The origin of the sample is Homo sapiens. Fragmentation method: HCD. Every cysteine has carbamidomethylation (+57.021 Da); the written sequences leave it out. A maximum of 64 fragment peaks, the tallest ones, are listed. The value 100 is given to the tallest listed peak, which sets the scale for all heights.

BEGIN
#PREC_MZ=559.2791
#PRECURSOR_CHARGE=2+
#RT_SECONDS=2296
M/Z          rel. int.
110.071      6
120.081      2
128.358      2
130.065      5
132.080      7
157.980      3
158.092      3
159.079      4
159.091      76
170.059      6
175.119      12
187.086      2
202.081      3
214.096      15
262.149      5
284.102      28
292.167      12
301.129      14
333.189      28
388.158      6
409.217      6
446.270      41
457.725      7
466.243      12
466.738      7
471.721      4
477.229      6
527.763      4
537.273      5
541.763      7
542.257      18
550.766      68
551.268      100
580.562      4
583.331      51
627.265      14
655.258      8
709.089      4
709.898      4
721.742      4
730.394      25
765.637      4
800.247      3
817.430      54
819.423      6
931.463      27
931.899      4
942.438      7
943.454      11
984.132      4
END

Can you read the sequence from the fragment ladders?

Given a precursor m/z of 559.2791 and a charge of 2+, the neutral mass equals 1116.544 Da.

y series from the C-terminal end, starting value H2O + H+ (19.018):
y1 175.119: +156.101 = R
y2 262.149: +87.030 = S
y3 333.189: +71.040 = A
y4 446.270: +113.081 = L/I
y5 583.331: +137.061 = H
y6 730.394: +147.063 = F
y7 817.430: +87.036 = S
y8 931.463: +114.033 = N
Going from the last y ion to the whole peptide (MH+): 186.09 = W

With a proton (1.007) as the starting point, the b ladder from the N-terminus reads:
b2 301.129: +300.122 = possibly H + Y, or N + W
b3 388.158: +87.029 = S
b ion 943.454: +555.296 = a gap, left open
Step from the final b ion to the whole peptide (MH+ - H2O): 156.09 = R

The peptide that matches is WNSFHIASR, with a calculated mass of 1116.546 Da. The steps do not tell L from I, so the letters chosen there are not shown by the ladders.

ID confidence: 99%
Annotated peaks: 110.071 H immonium; 120.081 F immonium; 158.092 y1-17; 159.091 W immonium; 175.119 y1; 202.081 internal NS; 262.149 y2; 284.102 b2-17; 292.167 y5^2+; 301.129 b2; 333.189 y3; 388.158 b3; 409.217 y7^2+; 446.270 y4; 457.725 y8-17^2+; 466.243 y8^2+; 550.766 prec-17^2+; 583.331 y5; 655.258 b5-17; 730.394 y6; 817.430 y7; 931.463 y8; 943.454 b8